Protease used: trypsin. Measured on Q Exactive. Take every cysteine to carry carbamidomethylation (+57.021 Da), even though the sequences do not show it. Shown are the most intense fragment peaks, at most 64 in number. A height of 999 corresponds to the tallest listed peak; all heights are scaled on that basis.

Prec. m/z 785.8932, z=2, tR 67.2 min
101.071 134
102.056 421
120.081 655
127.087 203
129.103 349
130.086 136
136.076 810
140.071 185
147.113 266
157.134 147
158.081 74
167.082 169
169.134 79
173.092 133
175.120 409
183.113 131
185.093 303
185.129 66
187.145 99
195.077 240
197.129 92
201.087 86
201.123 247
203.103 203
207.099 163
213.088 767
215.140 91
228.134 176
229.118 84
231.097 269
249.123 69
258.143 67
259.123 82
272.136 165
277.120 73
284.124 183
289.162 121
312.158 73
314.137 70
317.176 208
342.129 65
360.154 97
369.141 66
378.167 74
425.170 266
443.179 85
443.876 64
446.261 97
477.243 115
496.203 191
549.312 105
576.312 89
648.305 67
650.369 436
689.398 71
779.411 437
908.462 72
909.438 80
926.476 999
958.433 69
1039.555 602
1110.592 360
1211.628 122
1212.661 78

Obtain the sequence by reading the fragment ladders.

Precursor m/z = 785.8932, charge = 2+, neutral mass = 1569.772 Da.

In the y series, reading runs from the C-terminus and begins at water plus a proton (19.018):
y1 175.120: +156.102 = R
y2 289.162: +114.042 = N
y4 549.312: +260.150 = a gap, perhaps F + L/I
y5 650.369: +101.057 = T
y6 779.411: +129.042 = E
y7 926.476: +147.065 = F
y8 1039.555: +113.079 = L/I
y9 1110.592: +71.037 = A
y10 1211.628: +101.036 = T
From the end of the y ladder to the whole peptide (MH+): 359.15 = a stretch that the mass alone does not identify

Combined: [359.15 Da]TALFET[260.150 Da]NR. These steps give only the mass of each gap. L stands for leucine or isoleucine, which have the same mass.

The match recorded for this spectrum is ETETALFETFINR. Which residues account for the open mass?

359.15 Da is ETE, whose residues add up to 359.133.
260.150 Da is FI, whose residues add up to 260.152.
Total: 1569.767 Da calculated, 1569.772 Da from the precursor.

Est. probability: 99%
Peak labels: a1 = 102.056, imm F = 120.081, internal AL-CO = 157.134, internal TA = 173.092, y1 = 175.120, internal AL = 185.129, a2 = 203.103, b2-H2O = 213.088, internal IN = 228.134, b2 = 231.097, internal TF = 249.123, y2-NH3 = 272.136, internal FE = 277.120, y2 = 289.162, b3-H2O = 342.129, internal FET-H2O = 360.154, internal FET = 378.167, b4-H2O = 443.179, y4 = 549.312, y5 = 650.369, y6 = 779.411, y7-H2O = 908.462, y7-NH3 = 909.438, y7 = 926.476, y8 = 1039.555, y9 = 1110.592, y10 = 1211.628